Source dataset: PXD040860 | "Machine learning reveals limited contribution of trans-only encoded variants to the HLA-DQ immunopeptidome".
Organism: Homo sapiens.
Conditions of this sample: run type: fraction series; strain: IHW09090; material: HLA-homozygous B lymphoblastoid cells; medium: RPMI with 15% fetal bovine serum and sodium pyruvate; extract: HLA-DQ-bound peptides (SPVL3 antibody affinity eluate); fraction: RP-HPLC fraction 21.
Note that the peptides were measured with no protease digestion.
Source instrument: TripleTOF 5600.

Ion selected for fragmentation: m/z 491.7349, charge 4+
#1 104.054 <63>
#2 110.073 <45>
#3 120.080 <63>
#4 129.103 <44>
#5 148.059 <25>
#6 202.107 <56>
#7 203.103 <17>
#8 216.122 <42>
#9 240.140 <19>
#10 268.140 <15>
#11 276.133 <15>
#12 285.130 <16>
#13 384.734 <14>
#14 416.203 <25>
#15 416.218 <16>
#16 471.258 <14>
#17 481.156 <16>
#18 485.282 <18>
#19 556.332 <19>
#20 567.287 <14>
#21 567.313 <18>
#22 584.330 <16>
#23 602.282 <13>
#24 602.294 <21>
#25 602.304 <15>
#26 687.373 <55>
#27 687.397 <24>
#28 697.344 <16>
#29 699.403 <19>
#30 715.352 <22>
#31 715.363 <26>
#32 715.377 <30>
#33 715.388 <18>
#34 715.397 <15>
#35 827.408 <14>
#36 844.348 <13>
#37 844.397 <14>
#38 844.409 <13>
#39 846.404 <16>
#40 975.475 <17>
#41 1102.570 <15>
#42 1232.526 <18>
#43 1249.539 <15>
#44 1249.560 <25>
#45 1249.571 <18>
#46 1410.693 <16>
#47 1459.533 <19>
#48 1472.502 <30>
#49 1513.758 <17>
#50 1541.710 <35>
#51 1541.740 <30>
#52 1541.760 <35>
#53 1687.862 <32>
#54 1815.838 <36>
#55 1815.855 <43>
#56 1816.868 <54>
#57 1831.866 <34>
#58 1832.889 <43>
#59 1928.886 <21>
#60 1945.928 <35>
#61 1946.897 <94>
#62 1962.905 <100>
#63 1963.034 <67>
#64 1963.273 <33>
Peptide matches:
- MQRWIMEKTAEHFQE	98%
Chemical formula: C86H130N24O25S2
Mass error: +1.2 ppm
Explained intensity: 33%
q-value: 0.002
Protein's organism: Homo sapiens
Observed mass: 1962.910 Da
Order not shown by the fragments: Q2-R3, E7-H12, F13-Q14
Annotation:
148.059	y1
1249.560	y10
1832.889	y14
416.203	b3
602.282	b4
715.377	b5
846.404	b6
1541.740	b12
1816.868	b14
844.348	y7-NH3
1232.526	y10-NH3
844.397	y13-NH3++
1815.855	y14-NH3
687.373	a5
584.330	internal-QRWI
104.054	imm(M)
110.073	imm(H)
120.080	imm(F)